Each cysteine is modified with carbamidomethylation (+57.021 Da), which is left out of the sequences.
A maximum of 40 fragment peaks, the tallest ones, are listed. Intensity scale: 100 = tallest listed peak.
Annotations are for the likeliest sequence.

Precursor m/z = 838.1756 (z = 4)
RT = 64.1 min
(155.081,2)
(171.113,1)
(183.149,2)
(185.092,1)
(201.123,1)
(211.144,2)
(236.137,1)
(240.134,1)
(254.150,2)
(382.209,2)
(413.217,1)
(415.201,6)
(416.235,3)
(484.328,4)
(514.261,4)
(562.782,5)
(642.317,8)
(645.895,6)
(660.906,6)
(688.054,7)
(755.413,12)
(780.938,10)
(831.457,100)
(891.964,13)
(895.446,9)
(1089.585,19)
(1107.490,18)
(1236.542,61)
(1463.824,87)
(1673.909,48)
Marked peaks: internal-PG 155.081 | internal-IG 171.113 | internal-IP-CO 183.149 | internal-PS 185.092 | y4-NH3^2+ 201.123 | internal-IP 211.144 | y8^2+ 416.235 | y8 831.457 | b11 1107.490 | b12 1236.542
Assignment: AYGTDKVEDGAEPGPYVQIGTLGSIPSTQLASK
Assignment confidence: 60%
Neutral mass: 3348.673 Da

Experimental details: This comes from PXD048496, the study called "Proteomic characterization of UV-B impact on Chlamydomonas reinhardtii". The sample was sourced from Chlamydomonas reinhardtii. Sample details: material: cells, membrane-enriched pellet; treatment: UV-B; time: 16 h; medium: High Salt Medium. The proteins had been digested by trypsin. Tandem mass spectra were obtained on Q Exactive HF.